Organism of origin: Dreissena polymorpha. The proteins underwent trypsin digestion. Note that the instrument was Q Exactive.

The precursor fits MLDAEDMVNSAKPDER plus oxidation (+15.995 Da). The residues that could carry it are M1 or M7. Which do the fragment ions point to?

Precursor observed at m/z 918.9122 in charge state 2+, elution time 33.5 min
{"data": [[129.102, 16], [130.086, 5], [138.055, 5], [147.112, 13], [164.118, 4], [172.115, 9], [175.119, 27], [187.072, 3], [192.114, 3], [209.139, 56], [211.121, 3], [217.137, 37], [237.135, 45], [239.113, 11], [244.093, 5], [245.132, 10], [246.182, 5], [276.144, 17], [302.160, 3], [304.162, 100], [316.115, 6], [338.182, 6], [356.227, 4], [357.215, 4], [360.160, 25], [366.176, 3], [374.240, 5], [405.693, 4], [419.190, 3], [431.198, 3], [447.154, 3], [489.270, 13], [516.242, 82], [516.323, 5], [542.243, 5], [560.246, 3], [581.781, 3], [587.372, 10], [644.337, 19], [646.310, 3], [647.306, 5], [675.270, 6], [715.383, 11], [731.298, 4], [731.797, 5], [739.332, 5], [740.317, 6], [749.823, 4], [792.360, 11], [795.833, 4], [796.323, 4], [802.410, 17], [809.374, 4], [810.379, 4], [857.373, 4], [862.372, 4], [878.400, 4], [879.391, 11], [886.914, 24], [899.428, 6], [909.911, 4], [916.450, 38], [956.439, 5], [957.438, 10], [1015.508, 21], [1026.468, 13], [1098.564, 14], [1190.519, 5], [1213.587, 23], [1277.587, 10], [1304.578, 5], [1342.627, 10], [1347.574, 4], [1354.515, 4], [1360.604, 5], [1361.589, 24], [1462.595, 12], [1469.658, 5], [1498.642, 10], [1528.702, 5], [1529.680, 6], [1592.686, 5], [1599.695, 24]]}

Ion(s) b2 at 245.132, b3 at 360.160 and y11 at 1277.587: match for M7, no match for M1. M7 bears the modification, and the peptide is MLDAEDM(+15.99)VNSAKPDER.

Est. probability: 99%
Explained peaks: 175.119 [y1] | 304.162 [y2] | 419.190 [y3] | 516.242 [y4] | 644.337 [y5] | 715.383 [y6] | 802.410 [y7] | 916.450 [y8] | 1015.508 [y9] | 581.781 [y10²⁺] | 1277.587 [y11] | 739.332 [y13²⁺] | 1592.686 [y14] | 245.132 [b2] | 360.160 [b3] | 431.198 [b4] | 560.246 [b5] | 675.270 [b6] | 899.428 [y8-NH3] | 1098.564 [y10-CH4SO] | 1213.587 [y11-CH4SO] | 1342.627 [y12-CH4SO] | 857.373 [b8-CH4SO] | 1469.658 [b14-CH4SO] | 217.137 [a2] | 886.914 [prec-CH4SO²⁺] | 909.911 [prec-H2O²⁺] | 187.072 [internal-DA] | 316.115 [internal-DAE]